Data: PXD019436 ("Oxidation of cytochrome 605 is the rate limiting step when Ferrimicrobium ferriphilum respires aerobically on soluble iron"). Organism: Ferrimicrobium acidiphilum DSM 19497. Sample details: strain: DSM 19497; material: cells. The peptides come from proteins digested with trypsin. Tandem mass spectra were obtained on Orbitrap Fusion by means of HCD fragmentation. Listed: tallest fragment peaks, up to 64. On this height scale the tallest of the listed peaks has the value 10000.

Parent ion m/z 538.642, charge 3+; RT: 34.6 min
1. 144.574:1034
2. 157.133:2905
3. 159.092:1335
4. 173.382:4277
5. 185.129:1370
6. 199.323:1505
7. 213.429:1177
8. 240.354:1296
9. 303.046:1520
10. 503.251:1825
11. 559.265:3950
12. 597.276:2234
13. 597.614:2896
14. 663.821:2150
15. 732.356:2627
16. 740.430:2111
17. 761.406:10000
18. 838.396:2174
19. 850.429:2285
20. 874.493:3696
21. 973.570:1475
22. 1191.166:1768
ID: AILTGGQVISEEVGLK - 0.90
Modified residues: none
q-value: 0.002
Protein: Chaperonin GroEL (groL2, A0A0D8FWT3)
Residues: 291-306
Neutral mass: 1612.904 Da
Specificity: one end was not made by the enzyme
Residues whose order the peaks leave open: A1-I2, L3-Q7, S10-K16
Annotated peaks: 761.41 [y7] | 874.49 [y8] | 973.57 [y9] | 185.13 [b2] | 740.43 [b8] | 157.13 [a2]